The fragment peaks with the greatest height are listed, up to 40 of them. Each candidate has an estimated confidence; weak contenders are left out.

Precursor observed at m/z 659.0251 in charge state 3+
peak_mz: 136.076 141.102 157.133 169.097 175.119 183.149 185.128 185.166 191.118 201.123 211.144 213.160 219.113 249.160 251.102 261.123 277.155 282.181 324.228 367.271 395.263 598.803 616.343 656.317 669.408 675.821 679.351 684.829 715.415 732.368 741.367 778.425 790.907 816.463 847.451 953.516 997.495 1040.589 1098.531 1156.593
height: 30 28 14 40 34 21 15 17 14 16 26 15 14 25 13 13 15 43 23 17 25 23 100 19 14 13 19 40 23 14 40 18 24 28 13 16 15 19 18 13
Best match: APLLVLGN(deam)GADHTVPASVSR 0.98
Intensity explained: 71%
Bond coverage: 12 of 19
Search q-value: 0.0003
Protein's organism: Frankia alni
Neutral mass: 1974.053 Da
Peak assignments: 141.102 = a2, 169.097 = b2, 175.119 = y1, 183.149 = PL-CO internal, 185.166 = LV-CO internal, 201.123 = TV internal, 211.144 = PL internal, 213.160 = LV internal, 282.181 = b3, 324.228 = PLL internal, 367.271 = a4, 395.263 = b4, 598.803 = y12^2, 616.343 = y6, 656.317 = y13^2, 675.821 = y14-H2O^2, 684.829 = y14^2, 715.415 = y7, 732.368 = y15-H2O^2, 741.367 = y15^2, 790.907 = y16^2, 816.463 = y8, 847.451 = y17^2, 953.516 = y9

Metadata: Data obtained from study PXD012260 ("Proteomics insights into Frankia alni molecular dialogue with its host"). The sample comes from Frankia alni ACN14a. Conditions of this sample: strain: ACN14a. Proteins were cut into peptides with trypsin. What were the spectra measured on? Q Exactive.